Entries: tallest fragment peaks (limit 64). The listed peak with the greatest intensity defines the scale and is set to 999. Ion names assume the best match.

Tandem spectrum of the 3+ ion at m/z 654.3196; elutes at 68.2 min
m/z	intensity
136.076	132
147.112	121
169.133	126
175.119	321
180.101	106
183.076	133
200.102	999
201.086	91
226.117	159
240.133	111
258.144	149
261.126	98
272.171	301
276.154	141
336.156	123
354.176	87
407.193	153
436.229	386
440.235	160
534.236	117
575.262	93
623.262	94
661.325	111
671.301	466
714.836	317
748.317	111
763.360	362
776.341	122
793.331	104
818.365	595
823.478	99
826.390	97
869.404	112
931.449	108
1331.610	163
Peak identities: y1 (147.112); b2-NH3 (183.076); b2 (200.102); y2-H2O (258.144); y2 (276.154); y5++ (336.156); int PPPD (407.193); b4 (436.229); y4 (534.236); y5 (671.301); y12++ (714.836); y13++ (763.360); y6 (818.365); y7 (931.449); y11 (1331.610)
Best hit: AQVHPPPDSTLFHEEEK
Confidence in the match: 0.99
PTMs: none | Calculated monoisotopic mass: 1959.9327 Da | Error: +2.2 ppm | Bonds covered: 10 of 16 | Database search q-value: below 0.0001 | From protein: Tricalbin-3 (TCB3, Q03640) | Taxon: Saccharomyces cerevisiae | Precursor neutral mass: 1959.937 Da

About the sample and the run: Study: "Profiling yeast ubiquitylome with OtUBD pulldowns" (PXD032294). Derived from Saccharomyces cerevisiae. Experimental condition: material: whole cell lysate, affinity pulldown eluate; medium: YPD; time: mid-exponential phase. The peptides result from digestion with trypsin. The peptides were measured on Q Exactive.